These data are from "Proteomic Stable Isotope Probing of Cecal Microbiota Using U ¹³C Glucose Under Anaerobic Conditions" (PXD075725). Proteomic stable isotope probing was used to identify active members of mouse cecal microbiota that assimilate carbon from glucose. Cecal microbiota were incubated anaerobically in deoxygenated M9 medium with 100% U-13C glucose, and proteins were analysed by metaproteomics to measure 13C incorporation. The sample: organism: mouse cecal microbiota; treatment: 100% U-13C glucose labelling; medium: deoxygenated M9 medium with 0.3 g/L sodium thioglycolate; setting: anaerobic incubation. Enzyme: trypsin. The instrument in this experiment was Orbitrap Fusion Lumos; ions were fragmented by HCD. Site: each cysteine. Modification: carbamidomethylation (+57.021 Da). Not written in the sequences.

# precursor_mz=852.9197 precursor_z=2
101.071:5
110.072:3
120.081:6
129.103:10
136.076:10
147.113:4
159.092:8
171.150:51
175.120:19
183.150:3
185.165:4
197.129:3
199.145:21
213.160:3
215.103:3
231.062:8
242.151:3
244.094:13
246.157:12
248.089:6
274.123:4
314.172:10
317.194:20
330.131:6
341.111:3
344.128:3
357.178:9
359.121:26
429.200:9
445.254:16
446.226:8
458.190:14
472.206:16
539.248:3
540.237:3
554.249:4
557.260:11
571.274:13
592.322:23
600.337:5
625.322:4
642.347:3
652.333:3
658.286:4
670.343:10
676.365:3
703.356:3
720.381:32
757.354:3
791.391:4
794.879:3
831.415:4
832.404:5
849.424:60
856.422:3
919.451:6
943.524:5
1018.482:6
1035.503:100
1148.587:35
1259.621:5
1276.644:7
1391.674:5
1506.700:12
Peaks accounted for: 175.120 is y1+ +R | 246.157 is y2+ +A | 317.194 is y3+ +A | 445.254 is y4+ +Q | 592.322 is y5+ +F | 720.381 is y6+ +Q | 849.424 is y7+ +E | 1035.503 is y8+ +W | 1148.587 is y9+ +L | 1276.644 is y10+ +Q | 1391.674 is y11+ +D | 1506.700 is y12+ +D | 199.145 is b2+ +VV | 314.172 is b3+ +D | 429.200 is b4+ +D | 557.260 is b5+ +Q | 670.343 is b6+ +L | 856.422 is b7+ +W | 703.356 is y6-NH3+ | 831.415 is y7-H2O+ | 832.404 is y7-NH3+ | 1018.482 is y8-NH3+ | 1259.621 is y10-NH3+ | 794.879 is y13-NH3++ | 539.248 is b5-H2O+ | 540.237 is b5-NH3+ | 652.333 is b6-H2O+ | 171.150 is a2+ | 642.347 is a6+ | 215.103 is int VD | 231.062 is int DD | 242.151 is int QL | 244.094 is int DQ | 330.131 is int VDD | 357.178 is int DQL | 359.121 is int DDQ | 458.190 is int VDDQ | 472.206 is int DDQL | 101.071 is Imm-Q | 120.081 is Imm-F | 159.092 is Imm-W
Best hit: VVDDQLWEQFQAAR (confidence 0.99)
Mods: none | Formula: C76H113N21O24 | Monoisotopic mass: 1703.8267 Da | Precursor mass error: -1.1 ppm | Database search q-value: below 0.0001 | Precursor neutral mass: 1703.825 Da | Order taken from the database: none